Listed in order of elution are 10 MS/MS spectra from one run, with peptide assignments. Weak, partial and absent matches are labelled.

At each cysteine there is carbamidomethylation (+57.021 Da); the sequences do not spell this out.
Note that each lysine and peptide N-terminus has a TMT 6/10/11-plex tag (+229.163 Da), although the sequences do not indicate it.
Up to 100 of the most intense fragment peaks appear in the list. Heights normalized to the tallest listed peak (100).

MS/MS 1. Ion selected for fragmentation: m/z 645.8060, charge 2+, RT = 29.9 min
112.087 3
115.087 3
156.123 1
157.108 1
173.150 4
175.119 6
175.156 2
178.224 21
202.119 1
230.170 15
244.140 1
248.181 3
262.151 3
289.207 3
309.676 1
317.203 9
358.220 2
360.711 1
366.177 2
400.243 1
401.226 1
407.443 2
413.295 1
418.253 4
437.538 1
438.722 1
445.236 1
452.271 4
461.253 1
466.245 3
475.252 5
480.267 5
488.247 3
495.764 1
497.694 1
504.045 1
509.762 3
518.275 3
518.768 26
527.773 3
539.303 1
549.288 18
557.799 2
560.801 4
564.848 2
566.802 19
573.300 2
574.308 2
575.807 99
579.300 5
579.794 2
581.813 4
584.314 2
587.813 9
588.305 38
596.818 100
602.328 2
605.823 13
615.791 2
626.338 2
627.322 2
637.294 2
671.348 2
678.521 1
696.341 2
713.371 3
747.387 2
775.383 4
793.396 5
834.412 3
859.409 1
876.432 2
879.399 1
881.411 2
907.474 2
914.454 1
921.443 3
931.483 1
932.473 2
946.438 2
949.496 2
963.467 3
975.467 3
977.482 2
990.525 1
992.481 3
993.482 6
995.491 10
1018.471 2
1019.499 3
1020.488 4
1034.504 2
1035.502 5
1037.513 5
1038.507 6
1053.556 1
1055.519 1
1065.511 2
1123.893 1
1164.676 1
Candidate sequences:
1. SYS[Phospho]PERSR, fairly high
2. SYSPERS[Phospho]R, very low
Modified residues: phosphorylation on S3 | Calculated monoisotopic mass: 1289.5968 Da | From protein: Periphilin-1 (Pphln1, Q8K2H1) | Location: 167-174
Interpreted peaks (first sequence): 596.82 precursor-H3PO4(2+) | 549.29 b3-H3PO4 | 230.17 intact tag | 317.20 b1 | 175.12 y1 | 480.27 b2 | 418.25 y3 | 775.38 b5-H3PO4 | 452.27 a2 | 713.37 y6-H3PO4 | 112.09 imm R-NH3 | 466.25 b6-H3PO4(2+) | 262.15 y2 | 289.21 a1 | 509.76 b7-H3PO4(2+) | 627.32 y5-NH3 | 637.29 precursor-NH3(2+) | 876.43 y7-H3PO4 | 626.34 y5-H2O | 157.11 y1-H2O | 244.14 y2-H2O | 400.24 y3-H2O | 401.23 y3-NH3 | 931.48 b6-H3PO4 | 438.72 y7-H3PO4(2+)

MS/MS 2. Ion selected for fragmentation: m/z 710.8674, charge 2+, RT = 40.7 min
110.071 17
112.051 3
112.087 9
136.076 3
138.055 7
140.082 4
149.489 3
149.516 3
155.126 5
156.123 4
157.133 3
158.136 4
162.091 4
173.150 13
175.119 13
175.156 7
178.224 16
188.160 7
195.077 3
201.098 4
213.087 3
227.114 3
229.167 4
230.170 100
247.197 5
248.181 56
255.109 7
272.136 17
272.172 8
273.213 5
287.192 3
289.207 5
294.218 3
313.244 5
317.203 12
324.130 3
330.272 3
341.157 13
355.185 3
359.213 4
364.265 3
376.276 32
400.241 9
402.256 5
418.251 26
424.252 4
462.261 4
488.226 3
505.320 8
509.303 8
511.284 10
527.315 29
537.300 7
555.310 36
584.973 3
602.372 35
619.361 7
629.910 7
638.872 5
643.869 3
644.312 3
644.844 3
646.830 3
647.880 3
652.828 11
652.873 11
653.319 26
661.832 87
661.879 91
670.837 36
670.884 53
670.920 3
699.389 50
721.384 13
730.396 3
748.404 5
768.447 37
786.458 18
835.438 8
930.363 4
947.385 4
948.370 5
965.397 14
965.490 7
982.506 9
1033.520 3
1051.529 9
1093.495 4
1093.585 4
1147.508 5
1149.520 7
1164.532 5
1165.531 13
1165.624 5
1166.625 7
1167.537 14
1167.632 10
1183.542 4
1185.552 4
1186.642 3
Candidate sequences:
1. STHPS[Phospho]PEK, high
Modified residues: phosphorylation on S5 | Calculated monoisotopic mass: 1419.7165 Da | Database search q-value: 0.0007
Interpreted peaks: 230.17 intact tag | 661.88 precursor-H3PO4(2+) | 768.45 y5-H3PO4 | 555.31 b3 | 602.37 y3 | 376.28 y1 | 527.32 a3 | 418.25 b2 | 110.07 imm H | 721.38 b5-H3PO4 | 317.20 b1 | 400.24 b2-H2O | 505.32 y2 | 537.30 b3-H2O | 289.21 a1

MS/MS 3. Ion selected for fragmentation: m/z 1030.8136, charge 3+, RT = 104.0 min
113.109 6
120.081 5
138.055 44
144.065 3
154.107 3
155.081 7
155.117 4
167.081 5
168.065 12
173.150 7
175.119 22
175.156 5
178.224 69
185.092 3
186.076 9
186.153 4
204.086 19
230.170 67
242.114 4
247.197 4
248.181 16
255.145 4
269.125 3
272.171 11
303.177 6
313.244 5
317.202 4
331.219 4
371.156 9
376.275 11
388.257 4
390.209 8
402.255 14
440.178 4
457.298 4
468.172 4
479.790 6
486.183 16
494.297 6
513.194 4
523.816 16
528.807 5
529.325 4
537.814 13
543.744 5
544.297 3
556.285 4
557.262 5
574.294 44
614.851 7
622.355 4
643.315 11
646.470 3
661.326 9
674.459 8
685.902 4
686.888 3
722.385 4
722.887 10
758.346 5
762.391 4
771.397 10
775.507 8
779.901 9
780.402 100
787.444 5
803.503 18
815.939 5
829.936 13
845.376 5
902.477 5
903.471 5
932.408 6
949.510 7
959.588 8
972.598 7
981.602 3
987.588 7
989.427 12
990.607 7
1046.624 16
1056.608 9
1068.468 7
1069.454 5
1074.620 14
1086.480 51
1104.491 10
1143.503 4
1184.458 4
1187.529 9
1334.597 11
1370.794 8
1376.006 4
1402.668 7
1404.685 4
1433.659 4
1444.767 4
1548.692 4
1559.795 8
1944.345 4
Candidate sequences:
1. SKEPSSPGTDDVFTPGSSDS[Phospho]PSSQR, medium
2. SKEPSSPGTDDVFTPGSS[Phospho]DSPSSQR, very low
From protein: Sodium/hydrogen exchanger 1 (Slc9a1, Q61165) | Location: 771-795
Interpreted peaks (first sequence): 780.40 b11(2+) | 230.17 intact tag | 1086.48 y11-H3PO4 | 574.29 y5 | 175.12 y1 | 803.50 b3 | 486.18 int. PGTDD | 1046.62 a6 | 402.26 b3(2+) | 1074.62 b6 | 829.94 b12(2+) | 537.81 b6(2+) | 989.43 y10-H3PO4 | 643.32 y6-H3PO4 | 1334.60 y13-H3PO4 | 722.89 b10(2+) | 771.40 b11-H2O(2+) | 1187.53 y12-H3PO4 | 1056.61 b6-H2O | 371.16 int. PGTD | 390.21 y3 | 959.59 a5 | 775.51 a3 | 674.46 b2 | 1559.80 b11 | 987.59 b5 | 614.85 b8(2+) | 155.08 int. PG | 303.18 y2 | 932.41 y9-H3PO4 | 494.30 b5(2+) | 903.47 b13(2+) | 120.08 imm F | 845.38 y8-H3PO4 | 557.26 y5-NH3 | 543.74 y11-H3PO4(2+) | 758.35 y7-H3PO4 | 528.81 b6-H2O(2+) | 167.08 int. PS-H2O | 1433.66 y14-H3PO4 | 556.29 y5-H2O | 1184.46 y11 | 1444.77 b10 | 242.11 int. SPG | 317.20 b1 | 1548.69 y15-H3PO4 | 646.47 a2 | 185.09 int. PS

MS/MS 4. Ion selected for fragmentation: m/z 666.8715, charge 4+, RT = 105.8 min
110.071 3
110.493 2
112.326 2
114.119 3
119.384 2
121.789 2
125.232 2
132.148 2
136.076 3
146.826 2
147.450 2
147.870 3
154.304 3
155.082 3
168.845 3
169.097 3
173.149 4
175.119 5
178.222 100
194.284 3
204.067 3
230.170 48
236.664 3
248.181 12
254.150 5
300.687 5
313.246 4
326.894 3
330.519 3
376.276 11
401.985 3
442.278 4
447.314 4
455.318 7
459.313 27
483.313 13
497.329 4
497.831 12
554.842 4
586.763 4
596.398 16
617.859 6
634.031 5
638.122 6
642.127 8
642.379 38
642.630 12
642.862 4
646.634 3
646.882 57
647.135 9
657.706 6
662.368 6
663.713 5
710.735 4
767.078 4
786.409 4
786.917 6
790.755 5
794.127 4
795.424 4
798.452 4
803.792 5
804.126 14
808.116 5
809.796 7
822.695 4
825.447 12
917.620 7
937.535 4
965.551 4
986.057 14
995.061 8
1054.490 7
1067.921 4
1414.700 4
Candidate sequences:
1. PGVIPSESNGLSRGS[Phospho]PSKK, very low
2. PGVIPS[Phospho]ESNGLSRGSPSKK, very low
3. PGVIPSES[Phospho]NGLSRGSPSKK, very low
4. PGVIPSESNGLS[Phospho]RGSPSKK, very low
From protein: Ubiquitin carboxyl-terminal hydrolase 1 (Usp1, Q8BJQ2) | Location: 2-20
Interpreted peaks (first sequence): 230.17 intact tag | 642.38 precursor-H3PO4(4+) | 459.31 y4(2+) | 596.40 b4 | 986.06 y15-H3PO4(2+) | 483.31 b3 | 642.63 precursor-H3PO4(4+) M+1 | 825.45 b15-H3PO4(2+) | 376.28 y1 | 917.62 y4 | 455.32 a3 | 662.37 precursor-H2O(4+) | 937.54 y14-H3PO4(2+)

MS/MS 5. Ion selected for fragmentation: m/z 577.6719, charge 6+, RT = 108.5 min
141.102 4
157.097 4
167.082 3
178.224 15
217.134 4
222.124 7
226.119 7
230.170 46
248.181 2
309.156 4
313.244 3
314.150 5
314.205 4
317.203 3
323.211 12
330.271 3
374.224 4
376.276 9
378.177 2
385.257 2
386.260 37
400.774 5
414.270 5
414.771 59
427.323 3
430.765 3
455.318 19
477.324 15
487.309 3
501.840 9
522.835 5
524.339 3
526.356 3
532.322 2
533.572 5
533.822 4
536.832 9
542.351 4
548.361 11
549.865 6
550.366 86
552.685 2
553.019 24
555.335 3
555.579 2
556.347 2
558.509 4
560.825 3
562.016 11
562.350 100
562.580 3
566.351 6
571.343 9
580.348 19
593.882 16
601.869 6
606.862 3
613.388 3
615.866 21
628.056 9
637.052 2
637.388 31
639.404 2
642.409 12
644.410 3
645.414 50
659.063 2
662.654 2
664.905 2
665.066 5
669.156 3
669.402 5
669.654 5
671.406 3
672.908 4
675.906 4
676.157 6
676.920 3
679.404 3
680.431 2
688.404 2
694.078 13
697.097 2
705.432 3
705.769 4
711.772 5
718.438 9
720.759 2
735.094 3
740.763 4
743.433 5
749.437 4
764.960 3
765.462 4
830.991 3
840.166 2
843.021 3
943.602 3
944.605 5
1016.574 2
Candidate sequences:
1. SGPKPFSAPKPQTS[Phospho]PSPKPATK, fairly high
Modified residues: phosphorylation on S14 | Calculated monoisotopic mass: 3459.9869 Da | From protein: Adenylyl cyclase-associated protein 1 (Cap1, P40124) | Location: 294-315
Interpreted peaks: 562.35 b10(3+) | 550.37 y6(2+) | 414.77 b4(2+) | 645.41 y4 | 230.17 intact tag | 637.39 b12(3+) | 615.87 b8(2+) | 455.32 int. PK | 580.35 b7(2+) | 593.88 y7(2+) | 477.32 y2 | 642.41 y8(2+) | 323.21 y4(2+) | 548.36 y3 | 376.28 y1 | 571.34 b7-H2O(2+) | 536.83 b6(2+) | 501.84 y5(2+) | 226.12 int. PQ | 542.35 int. SPK | 314.21 y4-H2O(2+) | 374.22 b2 | 613.39 int. SAPK | 606.86 b8-H2O(2+) | 427.32 int. PK-CO | 676.92 y9-H3PO4(2+) | 526.36 int. APK | 843.02 b10(2+) | 524.34 int. SPK-H2O | 317.20 b1 | 680.43 int. PKPQ | 639.40 int. PSPK

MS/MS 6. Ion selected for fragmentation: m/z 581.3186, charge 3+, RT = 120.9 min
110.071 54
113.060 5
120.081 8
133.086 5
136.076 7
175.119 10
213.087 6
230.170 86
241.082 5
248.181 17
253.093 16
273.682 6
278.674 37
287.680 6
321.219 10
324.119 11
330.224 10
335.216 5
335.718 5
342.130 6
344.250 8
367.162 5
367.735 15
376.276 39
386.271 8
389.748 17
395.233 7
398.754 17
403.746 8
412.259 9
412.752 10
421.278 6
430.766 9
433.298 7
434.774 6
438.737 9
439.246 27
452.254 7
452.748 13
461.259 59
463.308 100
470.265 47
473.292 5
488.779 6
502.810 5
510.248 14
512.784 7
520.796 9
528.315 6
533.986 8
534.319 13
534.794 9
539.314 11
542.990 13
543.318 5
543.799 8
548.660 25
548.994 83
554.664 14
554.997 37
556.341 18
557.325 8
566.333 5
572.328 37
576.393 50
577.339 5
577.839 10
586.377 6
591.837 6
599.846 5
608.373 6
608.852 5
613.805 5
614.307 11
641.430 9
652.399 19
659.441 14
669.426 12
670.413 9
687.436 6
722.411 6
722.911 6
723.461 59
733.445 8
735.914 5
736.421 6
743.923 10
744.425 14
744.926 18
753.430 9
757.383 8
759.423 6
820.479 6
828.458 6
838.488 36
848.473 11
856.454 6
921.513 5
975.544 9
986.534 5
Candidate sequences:
1. RTS[Phospho]IHDFLSK, medium
2. RT[Phospho]SIHDFLSK, very low
Interpreted peaks (first sequence): 463.31 y2 | 230.17 intact tag | 723.46 y4 | 461.26 b6-H3PO4(2+) | 110.07 imm H | 576.39 y3 | 376.28 y1 | 278.67 b3-H3PO4(2+) | 838.49 y5 | 548.66 precursor-H3PO4(3+) | 556.34 b3-H3PO4 | 510.25 b6(2+) | 669.43 b4-H3PO4 | 534.79 b7-H3PO4(2+) | 975.54 y6 | 386.27 b1 | 403.75 b5-H3PO4(2+) | 120.08 imm F | 820.48 y5-H2O | 921.51 b6-H3PO4 | 335.22 b4-H3PO4(2+)

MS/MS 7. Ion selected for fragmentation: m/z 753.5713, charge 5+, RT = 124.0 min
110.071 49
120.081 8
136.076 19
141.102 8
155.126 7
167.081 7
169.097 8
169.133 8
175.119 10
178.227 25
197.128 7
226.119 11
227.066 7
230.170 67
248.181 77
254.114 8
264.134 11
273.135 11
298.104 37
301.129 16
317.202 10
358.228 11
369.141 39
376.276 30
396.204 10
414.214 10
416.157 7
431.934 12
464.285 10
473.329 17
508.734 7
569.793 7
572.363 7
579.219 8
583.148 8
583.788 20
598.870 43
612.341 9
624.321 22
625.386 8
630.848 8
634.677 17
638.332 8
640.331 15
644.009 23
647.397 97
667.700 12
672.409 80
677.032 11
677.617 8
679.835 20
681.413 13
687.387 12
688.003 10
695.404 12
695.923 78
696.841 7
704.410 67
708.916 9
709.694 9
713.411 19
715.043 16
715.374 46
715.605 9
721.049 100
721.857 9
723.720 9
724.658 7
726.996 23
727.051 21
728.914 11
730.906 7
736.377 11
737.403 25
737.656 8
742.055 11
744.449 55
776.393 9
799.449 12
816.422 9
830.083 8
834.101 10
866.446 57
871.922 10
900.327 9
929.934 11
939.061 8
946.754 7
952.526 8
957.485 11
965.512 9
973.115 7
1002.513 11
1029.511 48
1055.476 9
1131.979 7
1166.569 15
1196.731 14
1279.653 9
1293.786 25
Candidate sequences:
1. SYSGIEYHLYHYDHDS[Phospho]PPPPQQTPLRK, fairly high
Modified residues: phosphorylation on S16 | Calculated monoisotopic mass: 3762.8238 Da | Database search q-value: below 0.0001 | From protein: Peregrin (Brpf1, B2RRD7) | Location: 34-60
Interpreted peaks: 647.40 y9(2+) | 695.92 y10(2+) | 230.17 intact tag | 866.45 b6 | 744.45 y11(2+) | 110.07 imm H | 1029.51 b7 | 598.87 y8(2+) | 376.28 y1 | 1293.79 y9 | 737.40 b5 | 624.32 b4 | 583.79 b8(2+) | 136.08 imm Y | 301.13 int. YH | 640.33 b9(2+) | 1166.57 b8 | 1196.73 y8 | 431.93 y9(3+) | 273.14 int. YH-CO | 226.12 int. PQ | 464.29 y10(3+) | 317.20 b1 | 871.92 b12(2+) | 414.21 int. YHL | 721.86 b10(2+) | 1055.48 b15(2+) | 1279.65 b9 | 579.22 int. YHYD | 416.16 int. HYD

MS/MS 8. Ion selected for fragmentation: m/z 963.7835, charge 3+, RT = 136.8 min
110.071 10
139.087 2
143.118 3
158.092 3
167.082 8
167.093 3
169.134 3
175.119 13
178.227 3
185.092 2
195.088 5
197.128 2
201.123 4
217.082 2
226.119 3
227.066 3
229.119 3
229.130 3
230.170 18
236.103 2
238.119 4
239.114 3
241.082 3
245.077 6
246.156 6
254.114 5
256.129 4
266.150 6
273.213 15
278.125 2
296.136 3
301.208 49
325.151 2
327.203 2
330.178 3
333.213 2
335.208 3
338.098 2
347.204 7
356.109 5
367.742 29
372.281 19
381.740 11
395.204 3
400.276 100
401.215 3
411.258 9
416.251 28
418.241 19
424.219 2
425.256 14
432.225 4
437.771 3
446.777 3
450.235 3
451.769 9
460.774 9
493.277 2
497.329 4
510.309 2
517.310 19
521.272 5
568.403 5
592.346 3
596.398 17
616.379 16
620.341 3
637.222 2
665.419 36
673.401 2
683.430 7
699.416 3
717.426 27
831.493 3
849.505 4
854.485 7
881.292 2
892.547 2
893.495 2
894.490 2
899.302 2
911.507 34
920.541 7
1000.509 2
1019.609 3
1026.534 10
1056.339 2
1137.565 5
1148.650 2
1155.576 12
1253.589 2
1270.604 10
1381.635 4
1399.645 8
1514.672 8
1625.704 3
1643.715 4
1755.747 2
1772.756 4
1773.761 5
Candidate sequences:
1. AVPVS[Phospho]PSAVEEDEDEDGHTVVATAR, medium
2. AVPVSPS[Phospho]AVEEDEDEDGHTVVATAR, very low
From protein: Tight junction protein 1 (Tjp1, P39447) | Location: 1610-1634
Interpreted peaks (first sequence): 400.28 b2 | 301.21 b1 | 665.42 b5-H3PO4 | 911.51 y9 | 717.43 y7 | 372.28 a2 | 418.24 y4 | 517.31 y5 | 230.17 intact tag | 596.40 b4 | 616.38 y6 | 273.21 a1 | 175.12 y1 | 1155.58 y11 | 110.07 imm H | 1026.53 y10 | 1270.60 y12 | 1514.67 y14 | 167.08 int. PS-H2O | 1399.65 y13 | 920.54 b8-H3PO4 | 347.20 y3 | 854.49 y8 | 245.08 int. ED | 246.16 y2 | 1773.76 y16 M+1 | 195.09 int. GH | 1137.57 y11-H2O | 568.40 a4 | 1381.64 y13-H2O | 201.12 int. TV | 238.12 int. PSA-H2O | 849.51 b7-H3PO4 | 1643.72 y15 | 256.13 int. PSA | 497.33 b3 | 1772.76 y16 | 1019.61 b9-H3PO4 | 169.13 int. VP-CO | 167.09 int. GH-CO | 229.12 int. VE | 158.09 y1-NH3 | 229.13 y2-NH3 | 699.42 y7-H2O | 330.18 y3-NH3 | 1625.70 y15-H2O | 239.11 int. HT | 296.14 int. GHT | 227.07 int. ED-H2O | 401.22 y4-NH3 | 395.20 int. GHTV | 1148.65 b10-H3PO4 | 278.13 int. GHT-H2O | 185.09 int. PS | 1755.75 y16-NH3 | 197.13 int. VP | 217.08 int. ED-CO | 1000.51 b8-H2O | 893.50 y9-H2O

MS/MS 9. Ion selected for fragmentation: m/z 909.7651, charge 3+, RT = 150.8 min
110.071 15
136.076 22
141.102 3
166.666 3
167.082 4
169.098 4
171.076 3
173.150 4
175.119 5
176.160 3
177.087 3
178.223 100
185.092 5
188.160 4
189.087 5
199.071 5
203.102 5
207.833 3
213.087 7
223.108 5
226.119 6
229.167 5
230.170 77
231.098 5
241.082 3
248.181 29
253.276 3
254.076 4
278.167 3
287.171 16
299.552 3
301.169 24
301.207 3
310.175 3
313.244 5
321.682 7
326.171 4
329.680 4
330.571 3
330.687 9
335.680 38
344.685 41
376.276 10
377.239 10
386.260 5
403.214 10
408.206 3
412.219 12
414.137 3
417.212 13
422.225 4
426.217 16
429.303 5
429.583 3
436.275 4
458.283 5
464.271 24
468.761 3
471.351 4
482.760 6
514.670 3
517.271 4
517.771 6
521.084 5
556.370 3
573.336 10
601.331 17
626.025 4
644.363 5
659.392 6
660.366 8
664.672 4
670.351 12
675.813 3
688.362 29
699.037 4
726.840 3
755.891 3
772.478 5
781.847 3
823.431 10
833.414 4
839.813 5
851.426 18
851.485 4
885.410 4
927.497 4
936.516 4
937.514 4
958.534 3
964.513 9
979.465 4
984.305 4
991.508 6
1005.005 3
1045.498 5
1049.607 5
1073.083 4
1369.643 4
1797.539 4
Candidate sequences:
1. FSHSYLS[Phospho]DSDTEAKLTETSA, fairly high
2. FSHSYLSDS[Phospho]DTEAKLTETSA, very low
Modified residues: phosphorylation on S7 | Calculated monoisotopic mass: 2726.2730 Da | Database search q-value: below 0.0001 | From protein: Unconventional myosin-XVIIIa (Myo18a, Q9JMH9) | Location: 2031-2050
Interpreted peaks (first sequence): 230.17 intact tag | 344.69 b4(2+) | 335.68 b4-H2O(2+) | 688.36 b4 | 301.17 b3(2+) | 464.27 b2 | 136.08 imm Y | 851.43 b5 | 601.33 b3 | 426.22 b5(2+) | 110.07 imm H | 417.21 b5-H2O(2+) | 670.35 b4-H2O | 823.43 a5 | 573.34 a3 | 377.24 b1 | 964.51 b6 | 660.37 a4 | 482.76 b6(2+) | 659.39 int. TEAK | 1049.61 y8 | 937.51 a6 M+1 | 517.27 b7-H3PO4(2+) | 833.41 b5-H2O | 936.52 a6 | 436.28 a2 | 675.81 b10-H3PO4(2+) | 177.09 y2 | 1005.01 b14-H3PO4(2+)

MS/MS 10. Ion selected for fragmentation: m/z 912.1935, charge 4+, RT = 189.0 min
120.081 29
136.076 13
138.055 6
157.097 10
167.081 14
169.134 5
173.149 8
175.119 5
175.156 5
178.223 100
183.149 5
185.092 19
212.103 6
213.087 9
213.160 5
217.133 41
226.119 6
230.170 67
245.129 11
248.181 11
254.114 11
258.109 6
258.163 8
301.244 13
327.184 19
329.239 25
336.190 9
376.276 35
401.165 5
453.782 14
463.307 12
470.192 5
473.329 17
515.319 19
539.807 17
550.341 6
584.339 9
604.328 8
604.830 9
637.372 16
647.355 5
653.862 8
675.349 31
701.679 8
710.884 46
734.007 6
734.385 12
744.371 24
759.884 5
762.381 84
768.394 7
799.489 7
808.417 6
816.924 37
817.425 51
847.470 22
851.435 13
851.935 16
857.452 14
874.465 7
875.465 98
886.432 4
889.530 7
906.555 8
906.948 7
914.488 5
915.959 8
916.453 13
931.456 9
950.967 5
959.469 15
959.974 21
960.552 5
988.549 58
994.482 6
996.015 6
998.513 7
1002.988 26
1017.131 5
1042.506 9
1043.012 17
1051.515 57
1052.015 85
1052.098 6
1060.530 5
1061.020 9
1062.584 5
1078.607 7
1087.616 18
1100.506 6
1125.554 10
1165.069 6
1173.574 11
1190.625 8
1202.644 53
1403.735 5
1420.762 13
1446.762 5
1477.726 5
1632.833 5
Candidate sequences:
1. VWCSIIVDPFPSSES[Phospho]PDNVEGDRISSSK, high
Modified residues: phosphorylation on S15 | Calculated monoisotopic mass: 3644.7475 Da | From protein: Next to BRCA1 gene 1 protein (Nbr1, P97432) | Location: 473-500
Interpreted peaks: 875.47 b5 | 1052.02 y18-H3PO4(2+) M+1 | 762.38 b4 | 230.17 intact tag | 988.55 b6 | 1051.52 y18-H3PO4(2+) | 1202.64 b8 | 817.43 y13(2+) M+1 | 710.88 y11(2+) | 217.13 int. PF-CO | 816.92 y13(2+) | 376.28 y1 | 675.35 b3 | 120.08 imm F | 1002.99 y17-H3PO4(2+) | 329.24 b1 | 744.37 b4-H2O | 847.47 a5 | 959.97 y16-H3PO4(2+) M+1 | 185.09 int. PS | 515.32 b2 | 1087.62 b7 | 539.81 y8(2+) | 637.37 y4 | 851.94 y14-H3PO4(2+) M+1 | 959.47 y16-H3PO4(2+) | 857.45 b5-H2O | 453.78 y6(2+) | 167.08 int. PS-H2O | 851.44 y14-H3PO4(2+) | 916.45 y15-H3PO4(2+) M+1 | 1420.76 y11 | 301.24 a1 | 463.31 y2 | 734.39 a4 | 1173.57 y20-H3PO4(2+) | 245.13 int. PF | 157.10 int. PS-CO | 213.09 int. DP | 604.83 y9(2+) M+1 | 604.33 y9(2+) | 915.96 y15-H3PO4(2+) | 906.56 y6 | 653.86 y10(2+) | 1190.63 y9-NH3 | 768.39 y12(2+) | 1078.61 y8 | 889.53 y6-NH3 | 1100.51 y18(2+) | 734.01 y18(3+) | 550.34 y3 | 808.42 y13-NH3(2+) | 1632.83 y13 | 401.17 int. PSSE | 647.36 a3 | 960.55 a6 | 759.88 y12-NH3(2+) | 1446.76 b10 | 213.16 int. IV | 1403.74 y11-NH3

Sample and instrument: The sample material stems from Mus musculus. Lysis, trypsin digestion, TMT labelling, pooling, Fe-NTA phosphopeptide enrichment; nanoLC C18 180 min gradient on Orbitrap Fusion Lumos, DDA with HCD MS2 in Orbitrap. The sample: strain: mouse embryonic fibroblasts; material: cells; medium: 25 mM glucose medium; extract: Fe-NTA phosphopeptide enrichment; mixed genotypes: IRE1 knockout and IRE1 knockout with IRE1-HA re-expression. Digestion of the proteins employed trypsin. Instrument and fragmentation method: Orbitrap Fusion Lumos, HCD.